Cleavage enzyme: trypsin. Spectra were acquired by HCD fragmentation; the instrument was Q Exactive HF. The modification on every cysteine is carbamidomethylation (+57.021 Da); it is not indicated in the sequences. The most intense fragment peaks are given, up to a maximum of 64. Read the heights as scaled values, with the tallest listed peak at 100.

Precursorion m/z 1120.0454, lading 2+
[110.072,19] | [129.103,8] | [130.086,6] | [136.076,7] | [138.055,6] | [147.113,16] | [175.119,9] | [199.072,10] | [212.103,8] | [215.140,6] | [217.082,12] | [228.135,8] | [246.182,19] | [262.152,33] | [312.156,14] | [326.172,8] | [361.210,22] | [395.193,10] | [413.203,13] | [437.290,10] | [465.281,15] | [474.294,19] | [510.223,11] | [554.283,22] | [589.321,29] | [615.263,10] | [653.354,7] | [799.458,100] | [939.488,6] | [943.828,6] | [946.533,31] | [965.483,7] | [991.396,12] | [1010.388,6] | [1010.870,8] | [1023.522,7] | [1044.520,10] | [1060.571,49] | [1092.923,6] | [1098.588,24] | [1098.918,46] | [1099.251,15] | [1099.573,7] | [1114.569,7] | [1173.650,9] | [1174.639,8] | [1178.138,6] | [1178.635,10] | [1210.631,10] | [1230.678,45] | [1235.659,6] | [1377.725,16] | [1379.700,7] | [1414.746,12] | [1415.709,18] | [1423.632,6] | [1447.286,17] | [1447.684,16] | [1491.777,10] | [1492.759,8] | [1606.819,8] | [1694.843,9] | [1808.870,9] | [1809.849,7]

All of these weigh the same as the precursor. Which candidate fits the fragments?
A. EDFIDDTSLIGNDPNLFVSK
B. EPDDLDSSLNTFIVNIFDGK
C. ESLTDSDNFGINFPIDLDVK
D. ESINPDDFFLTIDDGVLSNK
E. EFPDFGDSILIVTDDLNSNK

Result: C, ESLTDSDNFGINFPIDLDVK. The b and y ion matches total 1 for A, 2 for B, 15 for C, 3 for D and 1 for E.

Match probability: 0.99
Ion assignments: 129.103 = y1-H2O, 130.086 = y1-NH3, 147.113 = y1, 199.072 = b2-H2O, 215.140 = internal-LT, 217.082 = b2, 228.135 = internal-IN, 246.182 = y2, 312.156 = b3-H2O, 326.172 = internal-PID, 361.210 = y3, 413.203 = b4-H2O, 474.294 = y4, 554.283 = internal-PIDLD, 589.321 = y5, 615.263 = b6-H2O, 653.354 = internal-PIDLDV, 799.458 = y7, 946.533 = y8, 991.396 = b9-H2O, 1060.571 = y9, 1173.650 = y10, 1230.678 = y11, 1377.725 = y12, 1491.777 = y13, 1606.819 = y14, 1808.870 = y16